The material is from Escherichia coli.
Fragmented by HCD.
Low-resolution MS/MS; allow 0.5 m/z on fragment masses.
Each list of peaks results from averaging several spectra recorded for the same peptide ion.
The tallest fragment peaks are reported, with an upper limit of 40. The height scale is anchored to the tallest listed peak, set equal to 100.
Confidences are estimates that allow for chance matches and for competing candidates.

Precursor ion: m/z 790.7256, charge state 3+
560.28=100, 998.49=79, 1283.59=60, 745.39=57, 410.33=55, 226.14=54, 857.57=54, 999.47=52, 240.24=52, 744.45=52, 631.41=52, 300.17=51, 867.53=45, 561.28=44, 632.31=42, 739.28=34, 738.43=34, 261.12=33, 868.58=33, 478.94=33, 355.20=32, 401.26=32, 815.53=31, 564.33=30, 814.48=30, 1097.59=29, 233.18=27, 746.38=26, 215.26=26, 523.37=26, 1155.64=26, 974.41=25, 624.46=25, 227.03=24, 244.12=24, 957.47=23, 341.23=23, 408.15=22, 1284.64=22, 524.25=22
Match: MEDQQLQTLGEVMENTL[Label:13C(6)]GISK
How sure: near certain
Competing matches: none in contention
Modifications: a heavy SILAC label on L17 | Monoisotopic mass: 2369.1550 Da | Intensity explained: 37% | Taxon: Escherichia coli | Order not shown by the fragments: M1-E2, D3-L6, Q7-T8, G10-E11, L17-K21
Marked peaks:
560.28=100 "n/a", 998.49=79 "y9", 1283.59=60 "y12", 745.39=57 "b6", 410.33=55 "n/a", 226.14=54 "n/a", 857.57=54 "n/a", 999.47=52 "y9 isotope", 240.24=52 "n/a", 744.45=52 "n/a", 631.41=52 "n/a", 300.17=51 "n/a", 867.53=45 "y8", 561.28=44 "n/a", 632.31=42 "n/a", 739.28=34 "n/a", 738.43=34 "y7", 261.12=33 "b2", 868.58=33 "n/a", 478.94=33 "n/a", 355.20=32 "n/a", 401.26=32 "n/a", 815.53=31 "n/a", 564.33=30 "n/a", 814.48=30 "n/a", 1097.59=29 "y10", 233.18=27 "a2", 746.38=26 "b6 isotope", 215.26=26 "n/a", 523.37=26 "y5", 1155.64=26 "n/a", 974.41=25 "b8", 624.46=25 "y6", 227.03=24 "n/a", 244.12=24 "n/a", 957.47=23 "b8-NH3", 341.23=23 "n/a", 408.15=22 "n/a", 1284.64=22 "y12 isotope", 524.25=22 "n/a"